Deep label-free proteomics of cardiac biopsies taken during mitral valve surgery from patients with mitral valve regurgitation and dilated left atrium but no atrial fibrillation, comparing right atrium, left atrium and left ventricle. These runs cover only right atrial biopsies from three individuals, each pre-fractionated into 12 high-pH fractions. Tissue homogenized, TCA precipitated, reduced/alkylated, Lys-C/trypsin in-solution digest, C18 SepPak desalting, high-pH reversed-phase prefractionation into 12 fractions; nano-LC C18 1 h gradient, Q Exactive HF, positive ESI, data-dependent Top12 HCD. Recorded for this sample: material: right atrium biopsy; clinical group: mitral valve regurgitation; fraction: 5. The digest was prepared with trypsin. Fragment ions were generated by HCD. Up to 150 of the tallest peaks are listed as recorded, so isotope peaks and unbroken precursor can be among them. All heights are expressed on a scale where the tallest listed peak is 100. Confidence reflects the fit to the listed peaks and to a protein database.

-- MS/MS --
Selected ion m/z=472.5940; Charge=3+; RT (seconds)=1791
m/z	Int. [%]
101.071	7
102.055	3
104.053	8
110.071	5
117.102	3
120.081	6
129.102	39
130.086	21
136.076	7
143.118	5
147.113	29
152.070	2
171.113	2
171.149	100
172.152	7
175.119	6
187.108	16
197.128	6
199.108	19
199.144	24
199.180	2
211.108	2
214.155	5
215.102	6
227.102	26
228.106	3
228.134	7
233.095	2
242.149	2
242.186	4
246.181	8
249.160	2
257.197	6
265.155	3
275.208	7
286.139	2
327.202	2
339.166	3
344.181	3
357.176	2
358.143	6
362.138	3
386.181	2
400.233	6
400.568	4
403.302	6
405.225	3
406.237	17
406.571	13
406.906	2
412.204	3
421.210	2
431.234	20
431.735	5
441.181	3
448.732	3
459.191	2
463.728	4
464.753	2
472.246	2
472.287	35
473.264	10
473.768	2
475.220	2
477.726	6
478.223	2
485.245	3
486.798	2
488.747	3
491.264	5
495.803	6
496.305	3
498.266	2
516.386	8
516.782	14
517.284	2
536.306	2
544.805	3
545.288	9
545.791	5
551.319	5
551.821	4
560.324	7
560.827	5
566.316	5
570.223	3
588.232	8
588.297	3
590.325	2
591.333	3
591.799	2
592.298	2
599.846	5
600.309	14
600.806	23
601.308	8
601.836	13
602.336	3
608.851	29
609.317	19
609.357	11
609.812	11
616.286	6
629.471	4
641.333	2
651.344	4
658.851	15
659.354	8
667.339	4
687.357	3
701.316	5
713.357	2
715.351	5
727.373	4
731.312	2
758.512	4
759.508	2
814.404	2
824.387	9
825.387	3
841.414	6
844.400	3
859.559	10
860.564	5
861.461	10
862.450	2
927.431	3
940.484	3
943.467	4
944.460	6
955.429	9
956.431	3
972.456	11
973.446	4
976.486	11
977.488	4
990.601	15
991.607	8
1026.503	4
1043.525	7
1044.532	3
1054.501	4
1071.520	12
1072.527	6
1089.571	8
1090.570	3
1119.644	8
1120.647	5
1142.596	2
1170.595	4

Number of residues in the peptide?
It has 12 residues.

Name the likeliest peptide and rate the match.
VVQLDVRDNMVK
Confidence: 99%

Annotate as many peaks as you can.
imm. Q at 101.071, imm. M at 104.053, y1-H2O at 129.102, y1-NH3 at 130.086, y1 at 147.113, a2 at 171.149, a2 M+1 at 172.152, b2 at 199.144, y2 at 246.181, b3 at 327.202, QLD internal at 357.176, RDN internal at 386.181, y7++ at 431.234, y7++ M+1 at 431.735, VRDN internal at 485.245, y8++ at 488.747, y4 at 491.264, y9++ at 545.288, y9++ M+1 at 545.791, y10-H2O++ at 600.309, y10-NH3++ at 600.806, y10-NH3++ M+1 at 601.308, y10++ at 609.317, y11++ at 658.851, y11++ M+1 at 659.354, y7 at 861.461, y8 at 976.486, y8 M+1 at 977.488, y9 at 1089.571, y9 M+1 at 1090.570, a10 at 1142.596, b10 at 1170.595
Further peaks fit a co-eluting peptide: VVPEMTEILKKK, 3+, precursor 472.28. Ions: y2 at 275.208, y3 at 403.302, y4 at 516.386, y5 at 629.471, y6 at 758.512, y7 at 859.559, y8 at 990.601, y9 at 1119.644